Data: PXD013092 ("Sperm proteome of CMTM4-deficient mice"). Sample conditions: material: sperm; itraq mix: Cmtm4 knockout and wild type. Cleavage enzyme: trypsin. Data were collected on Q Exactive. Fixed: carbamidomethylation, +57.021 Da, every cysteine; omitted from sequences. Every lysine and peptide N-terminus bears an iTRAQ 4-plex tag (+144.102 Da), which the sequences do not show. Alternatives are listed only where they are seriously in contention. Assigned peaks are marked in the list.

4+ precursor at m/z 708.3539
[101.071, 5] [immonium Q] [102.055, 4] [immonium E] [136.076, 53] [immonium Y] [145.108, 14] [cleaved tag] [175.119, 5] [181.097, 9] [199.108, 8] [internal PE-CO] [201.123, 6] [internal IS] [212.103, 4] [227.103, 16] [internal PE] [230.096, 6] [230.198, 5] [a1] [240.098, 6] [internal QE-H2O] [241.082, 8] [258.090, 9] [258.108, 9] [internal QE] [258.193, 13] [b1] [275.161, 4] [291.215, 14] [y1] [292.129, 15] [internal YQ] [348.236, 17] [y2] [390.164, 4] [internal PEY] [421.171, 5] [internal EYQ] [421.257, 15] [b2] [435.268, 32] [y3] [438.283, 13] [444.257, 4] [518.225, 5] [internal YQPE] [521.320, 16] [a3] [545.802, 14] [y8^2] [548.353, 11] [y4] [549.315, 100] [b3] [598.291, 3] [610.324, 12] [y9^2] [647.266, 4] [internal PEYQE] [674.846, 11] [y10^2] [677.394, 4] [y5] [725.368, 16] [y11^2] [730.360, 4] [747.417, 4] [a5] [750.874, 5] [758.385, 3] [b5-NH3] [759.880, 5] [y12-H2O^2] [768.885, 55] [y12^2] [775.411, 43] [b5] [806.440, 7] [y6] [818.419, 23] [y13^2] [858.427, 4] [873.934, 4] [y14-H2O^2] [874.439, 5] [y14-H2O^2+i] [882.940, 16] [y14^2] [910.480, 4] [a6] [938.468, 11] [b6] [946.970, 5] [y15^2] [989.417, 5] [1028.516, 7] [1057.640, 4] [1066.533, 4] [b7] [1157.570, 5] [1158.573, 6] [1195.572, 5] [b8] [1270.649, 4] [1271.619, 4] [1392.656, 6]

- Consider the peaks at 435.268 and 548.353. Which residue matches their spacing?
  They sit 113.085 apart, and that matches leucine or isoleucine (L/I) (residue mass 113.084).

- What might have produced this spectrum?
  LYQPEYQEVSTEEQREEISGK (99%)

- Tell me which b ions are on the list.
  b1, b2, b3, b5, b6, b7 and b8.

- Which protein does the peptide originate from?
  Hypoxia up-regulated protein 1 (Hyou1, Q9JKR6), residues 754 to 774.